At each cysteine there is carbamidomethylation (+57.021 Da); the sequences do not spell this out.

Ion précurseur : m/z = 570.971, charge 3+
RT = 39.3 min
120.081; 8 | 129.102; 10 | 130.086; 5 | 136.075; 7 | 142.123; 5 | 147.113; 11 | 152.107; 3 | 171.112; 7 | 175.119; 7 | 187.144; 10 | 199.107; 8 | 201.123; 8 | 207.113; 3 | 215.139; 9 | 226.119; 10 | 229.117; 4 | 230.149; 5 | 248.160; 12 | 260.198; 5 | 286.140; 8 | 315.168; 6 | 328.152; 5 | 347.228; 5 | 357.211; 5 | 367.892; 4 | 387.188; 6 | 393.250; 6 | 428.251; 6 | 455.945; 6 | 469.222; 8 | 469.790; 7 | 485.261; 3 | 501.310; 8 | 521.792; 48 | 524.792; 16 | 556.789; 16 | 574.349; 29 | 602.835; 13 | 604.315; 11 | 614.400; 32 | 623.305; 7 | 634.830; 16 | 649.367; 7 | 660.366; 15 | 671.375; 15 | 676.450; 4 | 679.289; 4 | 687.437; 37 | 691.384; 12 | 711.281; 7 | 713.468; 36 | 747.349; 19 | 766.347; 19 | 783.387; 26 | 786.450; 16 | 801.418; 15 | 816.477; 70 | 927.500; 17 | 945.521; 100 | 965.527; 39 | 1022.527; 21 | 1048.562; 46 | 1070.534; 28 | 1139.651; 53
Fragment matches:
| m/z | ion |
|---|---|
| 120.081 | F immonium |
| 129.102 | y1-H2O |
| 130.086 | y1-NH3 |
| 147.113 | y1 |
| 187.144 | a2 |
| 215.139 | b2 |
| 230.149 | y2-H2O |
| 248.160 | y2 |
| 347.228 | y3 |
| 556.789 | y9²⁺ |
| 602.835 | y11-CH4SO²⁺ |
| 634.830 | y11²⁺ |
| 965.527 | y8 |
| 1048.562 | y9-CH4SO |
Possible peptides:
* LTDLGVM[Oxidation]FDKEVVTK	fairly high
Elemental formula: C76H127N17O25S; Theoretical neutral mass: 1709.8910 Da; Share of listed intensity explained: 20%; Backbone bonds with an ion: 7 of 14; Source protein: Uncharacterized protein (CHLRE_01g054850v5, A0A2K3E8A6); Location: 144-158; Protein's organism: Chlamydomonas reinhardtii; Neutral mass: 1709.891 Da; Stretches of unproven order: L1-T2, D3-L4, G5-V6, F8-V12

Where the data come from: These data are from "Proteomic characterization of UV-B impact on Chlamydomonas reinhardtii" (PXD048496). The sample was obtained from Chlamydomonas reinhardtii. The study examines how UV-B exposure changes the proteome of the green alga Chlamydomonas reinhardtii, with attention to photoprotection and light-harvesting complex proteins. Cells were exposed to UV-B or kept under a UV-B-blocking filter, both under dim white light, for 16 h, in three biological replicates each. Recorded for this sample: material: cells, membrane-enriched pellet; treatment: control (UV-B blocked); time: 16 h; medium: High Salt Medium. Protein cleavage by trypsin. Instrument | Q Exactive HF.